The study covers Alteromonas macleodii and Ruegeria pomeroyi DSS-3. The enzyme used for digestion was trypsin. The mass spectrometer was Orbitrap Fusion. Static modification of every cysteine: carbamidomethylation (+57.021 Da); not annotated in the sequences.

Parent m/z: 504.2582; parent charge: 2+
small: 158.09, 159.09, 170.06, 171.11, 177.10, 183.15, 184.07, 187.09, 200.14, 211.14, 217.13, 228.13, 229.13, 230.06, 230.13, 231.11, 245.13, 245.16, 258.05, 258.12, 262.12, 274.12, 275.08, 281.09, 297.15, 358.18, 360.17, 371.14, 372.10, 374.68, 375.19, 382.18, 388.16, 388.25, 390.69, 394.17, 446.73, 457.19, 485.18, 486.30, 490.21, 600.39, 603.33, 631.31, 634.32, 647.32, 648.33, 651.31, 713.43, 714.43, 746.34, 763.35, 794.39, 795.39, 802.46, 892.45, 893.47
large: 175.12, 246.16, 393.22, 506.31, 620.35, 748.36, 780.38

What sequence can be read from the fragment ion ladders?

The precursor at m/z 504.2582 with charge 2+ has a neutral mass of 1006.502 Da.

y ions read from the C-terminal end; the starting point is water plus a proton (19.018):
y1 175.12: +156.10 = R
y2 246.16: +71.04 = A
y3 393.22: +147.06 = F
y4 506.31: +113.09 = L/I
y5 620.35: +114.04 = N
y6 780.38: +160.03 = C(+57.02)
y7 893.47: +113.09 = L/I
Mass difference, last y ion to MH+: 114.04 = tentatively N, or G + G

In the b series, reading runs from the N-terminus and begins at a proton (1.007):
b? 228.13: +227.12 = perhaps A + R, or L/I + N, or Q + V (order unknown)
b? 388.16: +160.03 = C(+57.02)

Reading, N- to C-terminus: {114.04}LCNLFAR (unresolved stretches are given as masses). Mass does not tell L from I, so L stands for either.

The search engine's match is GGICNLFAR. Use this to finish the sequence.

114.04 = GG (calculated 114.043)
The peptide's calculated mass is 1006.502 Da.

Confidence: 99%
Matched peaks:
- y1, 175.12
- y2, 246.16
- y3, 393.22
- y4, 506.31
- y5, 620.35
- y6, 780.38
- y6²⁺, 390.69
- y7, 893.47
- b3, 228.13
- b4, 388.16
- y1-NH3, 158.09
- y2-NH3, 229.13
- y5-NH3, 603.33
- y6-NH3, 763.35
- y6-NH3²⁺, 382.18
- b5-NH3, 485.18
- a3, 200.14
- a4, 360.17
- int. GI, 171.11
- int. IC, 274.12
- int. CN, 275.08